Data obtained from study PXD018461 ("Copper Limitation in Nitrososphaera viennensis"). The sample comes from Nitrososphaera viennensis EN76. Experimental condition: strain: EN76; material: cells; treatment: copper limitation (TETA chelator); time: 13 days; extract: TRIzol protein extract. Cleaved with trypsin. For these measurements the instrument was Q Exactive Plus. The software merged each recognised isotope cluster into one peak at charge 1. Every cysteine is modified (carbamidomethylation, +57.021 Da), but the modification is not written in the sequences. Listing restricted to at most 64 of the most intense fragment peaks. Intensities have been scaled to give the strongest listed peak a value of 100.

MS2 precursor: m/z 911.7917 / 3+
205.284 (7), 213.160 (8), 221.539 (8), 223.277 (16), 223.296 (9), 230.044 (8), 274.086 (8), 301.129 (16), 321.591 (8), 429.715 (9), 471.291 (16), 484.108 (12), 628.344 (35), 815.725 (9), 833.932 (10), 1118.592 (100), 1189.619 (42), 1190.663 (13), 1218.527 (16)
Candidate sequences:
1) HYTLIANEM(ox)EVQVAPDNALHPGGIK [probable, 90%]
Mods: oxidation on M9 | Formula: C120H189N33O38S | Calculated mass: 2732.3592 Da | Precursor error: -2.2 ppm | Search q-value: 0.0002 | Protein's organism: Nitrososphaera viennensis | Neutral mass: 2732.353 Da
Labelled peaks:
301.129 → b2
471.291 → y5
628.344 → b5
1118.592 → y11
1189.619 → y12